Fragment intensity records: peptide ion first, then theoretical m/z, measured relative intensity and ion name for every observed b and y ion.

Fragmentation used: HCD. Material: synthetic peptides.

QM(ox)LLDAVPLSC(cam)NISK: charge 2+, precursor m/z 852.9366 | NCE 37
147.113 8 y1, 234.145 15 y2, 276.101 36 b2, 347.229 9 y3, 389.185 16 b3,
461.272 16 y4, 621.302 14 y5, 708.334 31 y6, 821.419 7 y7, 918.471 100 y8,
1017.540 8 y9, 1088.577 6 y10, 1203.604 7 y11, 1316.688 3 y12

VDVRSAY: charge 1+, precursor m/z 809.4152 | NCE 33
182.081 1 y1, 215.103 2 b2, 470.272 4 b4, 557.304 1 b5, 595.320 100 y5,
628.341 2 b6

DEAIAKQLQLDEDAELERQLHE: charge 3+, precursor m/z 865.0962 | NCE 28
245.077 57 b2, 285.119 57 y2, 316.114 100 b3, 429.198 43 b4, 562.788 14 y9^2,
684.823 14 y11^2, 756.389 14 b7, 862.908 14 y14^2, 919.450 29 y15^2, 983.479 43 y16^2,
1047.527 43 y17^2, 1083.045 71 y18^2, 1155.085 29 b20^2

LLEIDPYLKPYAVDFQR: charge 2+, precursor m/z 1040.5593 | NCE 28
175.119 6 y1, 227.175 22 b2, 303.178 1 y2, 356.218 34 b3, 450.246 25 y3,
469.302 4 b4, 562.298 3 y9^2, 565.273 8 y4, 584.329 17 b5, 664.341 3 y5,
700.372 2 y11^2, 735.378 3 y6, 748.898 79 y12^2, 806.412 9 y13^2, 844.445 12 b7,
862.954 10 y14^2, 898.442 4 y7, 927.475 9 y15^2, 957.529 12 b8, 984.017 3 y16^2,
995.495 100 y8, 1085.624 4 b9, 1123.589 28 y9, 1236.674 10 y10, 1399.737 4 y11,
1496.790 38 y12, 1611.817 10 y13, 1630.873 3 b14

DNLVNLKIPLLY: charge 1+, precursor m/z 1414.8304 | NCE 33
230.077 27 b2, 295.165 3 y2, 343.161 64 b3, 442.230 39 b4, 505.302 14 y4,
556.273 31 b5, 618.386 4 y5, 669.357 64 b6, 746.481 5 y6, 797.452 8 b7,
859.565 2 y7, 910.536 100 b8, 973.608 1 y8, 1007.588 4 b9, 1120.672 4 b10,
1233.757 3 b11